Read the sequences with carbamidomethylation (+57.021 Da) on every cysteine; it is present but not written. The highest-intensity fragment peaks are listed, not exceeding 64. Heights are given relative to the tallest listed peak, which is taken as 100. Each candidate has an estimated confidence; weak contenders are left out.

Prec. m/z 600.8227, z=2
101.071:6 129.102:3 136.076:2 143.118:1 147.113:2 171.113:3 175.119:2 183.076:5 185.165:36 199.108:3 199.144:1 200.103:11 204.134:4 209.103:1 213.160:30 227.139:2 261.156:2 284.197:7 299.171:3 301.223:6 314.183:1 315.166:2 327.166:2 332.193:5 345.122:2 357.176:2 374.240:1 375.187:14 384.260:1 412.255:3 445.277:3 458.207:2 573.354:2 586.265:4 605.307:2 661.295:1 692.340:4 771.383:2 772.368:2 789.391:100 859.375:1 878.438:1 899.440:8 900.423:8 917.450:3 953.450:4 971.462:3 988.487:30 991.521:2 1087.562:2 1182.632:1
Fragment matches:
m/z 101.071: imm. Q
m/z 129.102: y1-H2O+
m/z 143.118: int. VA-CO
m/z 147.113: y1+
m/z 171.113: int. VA
m/z 185.165: a2+
m/z 200.103: int. AQ
m/z 204.134: y2+
m/z 213.160: b2+
m/z 284.197: b3+
m/z 299.171: int. VAQ
m/z 314.183: y3-H2O+
m/z 315.166: y3-NH3+
m/z 332.193: y3+
m/z 345.122: int. PSC
m/z 384.260: a4+
m/z 412.255: b4+
m/z 445.277: y4+
m/z 458.207: int. PSCI
m/z 586.265: int. PSCIQ
m/z 605.307: y5+
m/z 692.340: y6+
m/z 771.383: y7-H2O+
m/z 772.368: y7-NH3+
m/z 789.391: y7+
m/z 899.440: y8-H2O+
m/z 900.423: y8-NH3+
m/z 917.450: y8+
m/z 971.462: y9-NH3+
m/z 988.487: y9+
m/z 1087.562: y10+
Sequences that fit:
1. LVAQPSCIQGK, probability 0.99
Mods: only the fixed ones; Formula: C51H89N15O16S; Calculated monoisotopic mass: 1199.6332 Da; Mass error: -2.0 ppm; Matched intensity: 84%; Cleavages seen: 10 of 10; Residues the ladder does not order: none

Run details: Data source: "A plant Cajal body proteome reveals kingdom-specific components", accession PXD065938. Source organism: Nicotiana benthamiana. Sample conditions: material: leaf nuclear fractions and isolated Cajal bodies; extract: fluorescence-activated sorted nuclei and particles, crosslink reversed; method: label-free, Orbitrap Exploris 480, top20 HCD; pooled peak list. The digesting enzyme was trypsin. These are deconvoluted peaks, so an ion of higher charge, the precursor included, can appear at its 1+ m/z.